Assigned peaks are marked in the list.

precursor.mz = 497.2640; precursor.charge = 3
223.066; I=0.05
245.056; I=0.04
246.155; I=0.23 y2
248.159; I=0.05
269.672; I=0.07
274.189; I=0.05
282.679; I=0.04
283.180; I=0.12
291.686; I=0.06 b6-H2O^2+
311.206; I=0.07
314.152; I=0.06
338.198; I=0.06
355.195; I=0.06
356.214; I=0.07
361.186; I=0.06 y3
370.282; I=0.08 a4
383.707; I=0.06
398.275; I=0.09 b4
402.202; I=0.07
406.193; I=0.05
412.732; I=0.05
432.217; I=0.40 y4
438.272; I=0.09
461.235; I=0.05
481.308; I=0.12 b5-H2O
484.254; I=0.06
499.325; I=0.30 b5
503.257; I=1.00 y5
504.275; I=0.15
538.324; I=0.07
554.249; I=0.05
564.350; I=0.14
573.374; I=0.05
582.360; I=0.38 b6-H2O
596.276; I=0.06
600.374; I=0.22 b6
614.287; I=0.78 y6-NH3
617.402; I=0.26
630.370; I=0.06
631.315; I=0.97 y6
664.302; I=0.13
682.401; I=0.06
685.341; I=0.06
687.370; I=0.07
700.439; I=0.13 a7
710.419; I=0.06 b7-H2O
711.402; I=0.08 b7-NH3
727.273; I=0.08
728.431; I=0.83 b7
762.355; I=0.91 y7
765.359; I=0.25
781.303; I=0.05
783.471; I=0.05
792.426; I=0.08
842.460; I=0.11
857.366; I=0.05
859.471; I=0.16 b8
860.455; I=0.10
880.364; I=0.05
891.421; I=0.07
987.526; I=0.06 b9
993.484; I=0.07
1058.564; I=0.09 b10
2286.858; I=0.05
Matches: {"KVVATTQMQAADAR": "confident"}
PTMs: none; Mass error: -1.1 ppm; Intensity explained: 68%; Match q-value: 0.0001; From protein: Aminopeptidase N (ANPEP, P15144); Location: 205-218; Taxon: Homo sapiens

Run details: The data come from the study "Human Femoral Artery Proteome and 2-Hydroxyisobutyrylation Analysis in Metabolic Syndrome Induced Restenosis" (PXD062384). Source organism: Homo sapiens. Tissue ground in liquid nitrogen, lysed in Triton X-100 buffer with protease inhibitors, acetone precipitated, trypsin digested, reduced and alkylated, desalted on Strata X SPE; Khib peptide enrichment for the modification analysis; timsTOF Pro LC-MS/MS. Digestion of the proteins employed trypsin. Note that the instrument was timsTOF Pro. Peaks come from MaxQuant's processed lists, in which most multiply charged fragments are given as 1+.